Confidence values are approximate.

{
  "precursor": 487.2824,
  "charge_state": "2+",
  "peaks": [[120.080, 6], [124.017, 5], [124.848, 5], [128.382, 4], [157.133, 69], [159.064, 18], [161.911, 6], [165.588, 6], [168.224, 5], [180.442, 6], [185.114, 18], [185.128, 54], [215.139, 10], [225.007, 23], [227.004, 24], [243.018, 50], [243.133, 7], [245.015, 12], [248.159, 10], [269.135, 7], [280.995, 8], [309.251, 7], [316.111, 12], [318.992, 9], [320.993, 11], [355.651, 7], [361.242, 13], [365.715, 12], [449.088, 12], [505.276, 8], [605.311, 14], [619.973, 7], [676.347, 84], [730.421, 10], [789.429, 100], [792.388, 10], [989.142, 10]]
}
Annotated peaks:
248.16 → y2
361.24 → y3
605.31 → y5
676.35 → y6
789.43 → y7
185.13 → b2
157.13 → a2
215.14 → internal-LT
316.11 → internal-AED
Likeliest peptide: ALLAEDLTK - 99%
Chemical formula: C43H76N10O15 | Calculated mass: 972.5492 Da | Mass error: +1.1 ppm | Matched intensity: 54% | Cleavages seen: 5 of 8 | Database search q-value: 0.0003 | Measured neutral mass: 972.550 Da | Stretches of unproven order: A1-L2, E5-D6, T8-K9

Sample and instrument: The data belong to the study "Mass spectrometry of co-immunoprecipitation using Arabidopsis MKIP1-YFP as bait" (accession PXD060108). Sample: Arabidopsis thaliana. The sample: strain: Col-0; extract: anti-YFP co-immunoprecipitate. Digest: trypsin. The mass spectrometer was Q Exactive. Processing: isotope clusters collapsed and converted to charge 1; other peaks left as measured.